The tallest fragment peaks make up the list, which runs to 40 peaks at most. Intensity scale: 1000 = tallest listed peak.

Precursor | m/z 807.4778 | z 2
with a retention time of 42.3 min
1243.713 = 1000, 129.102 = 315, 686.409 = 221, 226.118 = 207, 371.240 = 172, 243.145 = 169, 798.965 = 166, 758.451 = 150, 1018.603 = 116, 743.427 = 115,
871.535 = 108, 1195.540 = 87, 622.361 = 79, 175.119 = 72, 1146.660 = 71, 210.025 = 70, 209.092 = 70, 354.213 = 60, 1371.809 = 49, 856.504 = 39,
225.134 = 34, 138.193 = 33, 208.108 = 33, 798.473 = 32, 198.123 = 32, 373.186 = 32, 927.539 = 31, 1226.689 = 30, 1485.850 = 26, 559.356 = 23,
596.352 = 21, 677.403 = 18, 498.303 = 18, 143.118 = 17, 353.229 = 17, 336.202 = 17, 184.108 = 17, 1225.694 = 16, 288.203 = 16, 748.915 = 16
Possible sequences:
- KNKPQFLAGAASLLR, 0.99
Observed mass: 1612.941 Da
Peak labels: 175.119 is y1 | 288.203 is y2 | 559.356 is y5 | 758.451 is y8 | 871.535 is y9 | 1018.603 is y10 | 1146.660 is y11 | 1243.713 is y12 | 622.361 is y12(2+) | 1371.809 is y13 | 686.409 is y13(2+) | 1485.850 is y14 | 243.145 is b2 | 371.240 is b3 | 596.352 is b5 | 856.504 is b7 | 927.539 is b8 | 1225.694 is y12-18 | 1226.689 is y12-17 | 677.403 is y13-18(2+) | 225.134 is b2-18 | 226.118 is b2-17 | 353.229 is b3-18 | 354.213 is b3-17 | 798.473 is prec-18(2+) | 798.965 is prec-17(2+) | 373.186 is int. PQF

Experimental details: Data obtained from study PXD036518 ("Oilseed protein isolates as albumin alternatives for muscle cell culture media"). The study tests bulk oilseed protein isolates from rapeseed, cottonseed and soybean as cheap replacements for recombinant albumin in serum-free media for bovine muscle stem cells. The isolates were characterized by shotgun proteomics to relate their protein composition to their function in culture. The sample: organism: Glycine max; material: soybean protein isolate; extract: alkaline extraction, acid precipitation, soluble at pH 7.2, ultrafiltration 3 kDa. The digestion used trypsin. Instrument: Orbitrap Exploris 480 (fragmentation by HCD).